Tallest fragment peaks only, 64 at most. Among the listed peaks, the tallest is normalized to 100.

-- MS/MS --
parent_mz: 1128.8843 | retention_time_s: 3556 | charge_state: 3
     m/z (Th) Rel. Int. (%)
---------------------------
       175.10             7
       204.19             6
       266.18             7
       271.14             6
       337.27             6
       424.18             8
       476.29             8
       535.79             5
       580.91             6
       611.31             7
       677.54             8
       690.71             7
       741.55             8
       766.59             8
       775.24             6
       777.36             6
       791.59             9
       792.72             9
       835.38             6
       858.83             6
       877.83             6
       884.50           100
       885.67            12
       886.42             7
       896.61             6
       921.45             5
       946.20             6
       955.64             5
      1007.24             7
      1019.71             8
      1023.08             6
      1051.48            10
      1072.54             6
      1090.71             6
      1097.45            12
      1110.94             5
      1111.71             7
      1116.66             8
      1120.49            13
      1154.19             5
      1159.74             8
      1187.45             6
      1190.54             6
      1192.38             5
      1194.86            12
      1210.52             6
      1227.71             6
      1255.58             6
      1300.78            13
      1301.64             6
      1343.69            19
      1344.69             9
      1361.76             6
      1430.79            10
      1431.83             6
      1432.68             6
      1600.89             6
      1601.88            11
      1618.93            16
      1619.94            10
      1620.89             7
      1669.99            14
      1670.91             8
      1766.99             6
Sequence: AQAATPHPAASSPLC[Carbamidomethyl]ASPPAASPSPAAEESVSLEK
Probability: 90%
Modified residues: carbamidomethylation on C15
Elemental formula: C144H230N40O52S
Precursor mass error: +0.2 ppm
Intensity explained: 31%
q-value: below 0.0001
Taxon: Toxoplasma gondii
Precursor neutral mass: 3383.631 Da
Peak annotations:
ion	m/z
y4	476.29
y7 +ESV	791.59
y11	1159.74
y13 +PS	1343.69
y14 +S	1430.79
y17 +PAA	1669.99
y18 +P	1766.99
b3 +AQA	271.14
b7	677.54
b12	1090.71
b14 +PL	1300.78
b16++ +C[Carbamidomethyl]A	766.59
b17 +S	1618.93
b18++ +P	858.83
b17-H2O	1600.89
b17-NH3	1601.88
b14 isotope	1301.64
y13 isotope	1344.69
y14 isotope	1431.83
y17 isotope	1670.91

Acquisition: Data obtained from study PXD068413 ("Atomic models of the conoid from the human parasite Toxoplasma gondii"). The sample was obtained from Toxoplasma gondii. Cryo-EM structures of the Toxoplasma gondii conoid complexes were determined and conoid proteins identified. Proteomics of isolated conoid preparations (gel-separated, pooled sections) supported protein identification; a single run is deposited. Peptides were generated by digestion with trypsin. The mass spectrometer used for acquisition was Orbitrap Eclipse. Expect fragment mass errors of up to 0.5 m/z.